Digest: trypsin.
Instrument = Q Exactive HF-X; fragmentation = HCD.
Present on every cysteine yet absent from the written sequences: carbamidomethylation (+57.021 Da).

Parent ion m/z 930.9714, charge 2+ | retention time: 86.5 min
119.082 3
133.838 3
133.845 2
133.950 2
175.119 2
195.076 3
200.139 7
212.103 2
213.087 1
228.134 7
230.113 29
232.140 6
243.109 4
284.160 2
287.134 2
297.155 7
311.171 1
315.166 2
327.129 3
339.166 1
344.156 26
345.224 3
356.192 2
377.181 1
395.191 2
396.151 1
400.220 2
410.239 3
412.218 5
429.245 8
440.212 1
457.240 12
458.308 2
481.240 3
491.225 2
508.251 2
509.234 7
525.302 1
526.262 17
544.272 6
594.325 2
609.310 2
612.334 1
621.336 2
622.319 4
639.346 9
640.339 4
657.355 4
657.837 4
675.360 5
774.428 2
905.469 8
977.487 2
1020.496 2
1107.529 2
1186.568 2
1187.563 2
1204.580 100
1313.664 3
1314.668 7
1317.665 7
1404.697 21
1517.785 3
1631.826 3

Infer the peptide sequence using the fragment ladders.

For precursor m/z 930.9714 and charge 2+: neutral mass 1859.928 Da.

y series | from C-terminus | start H2O + H+ (19.018):
y1 175.119: +156.101 = R
y2 232.140: +57.021 = G
y3 345.224: +113.084 = L/I
y4 458.308: +113.084 = L/I
y6 675.360: +217.052 = a gap that could be C(+57.02) + G
y7 774.428: +99.068 = V
y8 905.469: +131.041 = M
y9 1020.496: +115.027 = D
y10 1107.529: +87.033 = S
y11 1204.580: +97.051 = P
y12 1317.665: +113.085 = L/I
y13 1404.697: +87.032 = S
y14 1517.785: +113.088 = L/I
y15 1631.826: +114.041 = N
MH+ minus the last y ion: 229.11 = a gap that could be Q + T

b ladder as read from the N-terminus, with a proton (1.007) as the base:
b2 230.113: +229.106 = a gap that could be Q + T
b3 344.156: +114.043 = N
b4 457.240: +113.084 = L/I
b5 544.272: +87.032 = S
b6 657.355: +113.083 = L/I
b 1186.568: +529.213 = an open gap

The steps fix (229.106 Da)NLSLPSDMV(217.052 Da)LLGR, where a mass stands for residues that they leave open. I and L are not distinguished.

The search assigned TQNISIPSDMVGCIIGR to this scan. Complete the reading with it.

229.106: TQ, 229.106 by calculation
217.052: GC[Carbamidomethyl], 217.052 by calculation
Peptide mass: 1859.923 Da (calculated).

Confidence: confident, 99%
Peaks accounted for:
- 175.119: y1
- 200.139: internal NI-CO
- 212.103: b2-H2O
- 213.087: b2-NH3
- 228.134: internal NI
- 230.113: b2
- 232.140: y2
- 243.109: internal QN
- 297.155: internal NIS-H2O
- 315.166: internal NIS
- 327.129: b3-NH3
- 344.156: b3
- 345.224: y3
- 356.192: internal QNI
- 429.245: a4
- 440.212: b4-NH3
- 457.240: b4
- 458.308: y4
- 526.262: b5-H2O
- 544.272: b5
- 639.346: b6-H2O
- 657.355: b6
- 675.360: y6
- 774.428: y7
- 905.469: y8
- 1020.496: y9
- 1107.529: y10
- 1186.568: b11
- 1187.563: y11-NH3
- 1204.580: y11
- 1317.665: y12
- 1404.697: y13
- 1517.785: y14
- 1631.826: y15